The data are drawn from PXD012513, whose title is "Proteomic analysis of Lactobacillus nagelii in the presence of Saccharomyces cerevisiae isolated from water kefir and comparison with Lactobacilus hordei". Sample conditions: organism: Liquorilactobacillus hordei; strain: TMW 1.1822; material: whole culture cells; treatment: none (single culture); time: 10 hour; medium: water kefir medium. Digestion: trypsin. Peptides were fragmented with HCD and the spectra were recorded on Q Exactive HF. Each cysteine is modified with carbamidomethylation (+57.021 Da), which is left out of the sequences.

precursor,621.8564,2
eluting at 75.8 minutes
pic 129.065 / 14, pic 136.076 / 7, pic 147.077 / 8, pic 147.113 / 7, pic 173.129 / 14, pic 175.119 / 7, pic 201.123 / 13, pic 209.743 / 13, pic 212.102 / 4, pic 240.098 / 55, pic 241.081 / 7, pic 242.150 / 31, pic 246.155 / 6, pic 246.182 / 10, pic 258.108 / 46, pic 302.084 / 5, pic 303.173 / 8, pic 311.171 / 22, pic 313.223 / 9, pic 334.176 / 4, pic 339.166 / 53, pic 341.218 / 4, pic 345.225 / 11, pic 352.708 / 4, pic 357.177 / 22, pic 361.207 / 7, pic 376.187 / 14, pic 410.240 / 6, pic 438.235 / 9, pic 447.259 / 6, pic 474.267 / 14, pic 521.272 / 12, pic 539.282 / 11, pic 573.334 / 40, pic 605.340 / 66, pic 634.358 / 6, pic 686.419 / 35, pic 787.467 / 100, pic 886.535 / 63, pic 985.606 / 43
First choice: EQVVTLVEVAR
Estimated confidence: secure
Could also be: nothing close
Chemical formula: C54H95N15O18
Calculated monoisotopic mass: 1241.6980 Da
Explained intensity: 67%
Backbone bonds with an ion: 9 of 10
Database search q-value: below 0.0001
From protein: NADPH-dependent oxidoreductase (BSQ49_04890, A0A3S6QNQ9)
Protein positions: 27-37
Organism: Liquorilactobacillus hordei
Order not shown by the fragments: E1-Q2
Ion assignments:
pic 129.065 / 14 <unknown>, pic 136.076 / 7 <unknown>, pic 147.077 / 8 <unknown>, pic 147.113 / 7 <unknown>, pic 173.129 / 14 <VT-28 internal>, pic 175.119 / 7 <y1>, pic 201.123 / 13 <VT internal>, pic 209.743 / 13 <unknown>, pic 212.102 / 4 <unknown>, pic 240.098 / 55 <b2-18>, pic 241.081 / 7 <b2-17>, pic 242.150 / 31 <unknown>, pic 246.155 / 6 <y2>, pic 246.182 / 10 <unknown>, pic 258.108 / 46 <b2>, pic 302.084 / 5 <unknown>, pic 303.173 / 8 <unknown>, pic 311.171 / 22 <unknown>, pic 313.223 / 9 <unknown>, pic 334.176 / 4 <unknown>, pic 339.166 / 53 <b3-18>, pic 341.218 / 4 <unknown>, pic 345.225 / 11 <y3>, pic 352.708 / 4 <unknown>, pic 357.177 / 22 <b3>, pic 361.207 / 7 <unknown>, pic 376.187 / 14 <unknown>, pic 410.240 / 6 <unknown>, pic 438.235 / 9 <b4-18>, pic 447.259 / 6 <unknown>, pic 474.267 / 14 <y4>, pic 521.272 / 12 <unknown>, pic 539.282 / 11 <b5-18>, pic 573.334 / 40 <y5>, pic 605.340 / 66 <unknown>, pic 634.358 / 6 <unknown>, pic 686.419 / 35 <y6>, pic 787.467 / 100 <y7>, pic 886.535 / 63 <y8>, pic 985.606 / 43 <y9>